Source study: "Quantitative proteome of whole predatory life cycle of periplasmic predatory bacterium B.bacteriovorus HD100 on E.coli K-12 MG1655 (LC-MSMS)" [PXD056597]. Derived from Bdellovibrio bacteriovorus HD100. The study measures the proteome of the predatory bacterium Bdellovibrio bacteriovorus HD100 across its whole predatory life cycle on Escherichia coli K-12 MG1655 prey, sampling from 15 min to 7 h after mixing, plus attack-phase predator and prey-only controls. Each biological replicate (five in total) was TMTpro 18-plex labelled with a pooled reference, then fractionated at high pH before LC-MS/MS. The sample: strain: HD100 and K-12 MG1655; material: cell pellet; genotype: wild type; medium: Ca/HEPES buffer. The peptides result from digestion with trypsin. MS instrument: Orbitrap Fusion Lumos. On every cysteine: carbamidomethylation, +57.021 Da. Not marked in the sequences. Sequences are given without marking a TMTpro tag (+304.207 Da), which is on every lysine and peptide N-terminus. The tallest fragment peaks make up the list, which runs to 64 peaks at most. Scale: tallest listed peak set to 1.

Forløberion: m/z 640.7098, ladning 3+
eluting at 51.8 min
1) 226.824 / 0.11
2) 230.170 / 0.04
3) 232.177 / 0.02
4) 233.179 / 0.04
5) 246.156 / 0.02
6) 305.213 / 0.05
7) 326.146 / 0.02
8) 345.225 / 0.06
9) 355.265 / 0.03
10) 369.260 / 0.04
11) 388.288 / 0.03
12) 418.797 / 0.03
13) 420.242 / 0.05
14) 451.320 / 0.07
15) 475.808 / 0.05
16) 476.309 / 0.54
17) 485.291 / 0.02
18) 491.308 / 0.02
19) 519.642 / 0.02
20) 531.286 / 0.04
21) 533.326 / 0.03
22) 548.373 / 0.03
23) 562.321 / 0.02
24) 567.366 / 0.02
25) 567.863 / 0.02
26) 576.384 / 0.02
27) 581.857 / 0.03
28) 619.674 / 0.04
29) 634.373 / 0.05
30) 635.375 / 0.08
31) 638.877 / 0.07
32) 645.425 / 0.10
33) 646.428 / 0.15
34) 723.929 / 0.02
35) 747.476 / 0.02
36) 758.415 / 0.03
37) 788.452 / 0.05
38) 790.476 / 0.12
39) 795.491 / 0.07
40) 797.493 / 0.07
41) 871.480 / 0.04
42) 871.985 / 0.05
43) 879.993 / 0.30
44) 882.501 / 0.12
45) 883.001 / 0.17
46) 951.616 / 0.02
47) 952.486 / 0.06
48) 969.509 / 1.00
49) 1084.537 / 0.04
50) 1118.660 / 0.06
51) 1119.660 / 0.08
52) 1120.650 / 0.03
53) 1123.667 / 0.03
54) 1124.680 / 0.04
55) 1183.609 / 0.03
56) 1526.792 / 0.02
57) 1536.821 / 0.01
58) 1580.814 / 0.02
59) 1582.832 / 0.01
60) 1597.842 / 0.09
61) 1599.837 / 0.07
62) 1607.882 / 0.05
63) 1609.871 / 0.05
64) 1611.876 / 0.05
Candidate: KVDPNNLGEVAR
Match confidence: confident, 99%
Mods: only the fixed ones
Molecular formula: C71[13C]14H144N20[15N]4O25
Precursor error: -0.5 ppm
Intensity explained: 45%
Backbone bonds with an ion: 9 of 11
Neutral mass: 1919.108 Da
Stretches of unproven order: P4-N5, A11-R12
Fragment ions: 246.156 [y2], 305.213 [cleaved tag], 326.146 [int PNN], 345.225 [y3], 369.260 [b1^2+], 418.797 [b2^2+], 476.309 [b3^2+], 531.286 [y5], 581.857 [b5^2+], 638.877 [b6^2+], 723.929 [b8^2+], 758.415 [y7], 788.452 [b9^2+], 951.616 [b3], 952.486 [y9-NH3], 969.509 [y9], 1084.537 [y10], 1183.609 [y11]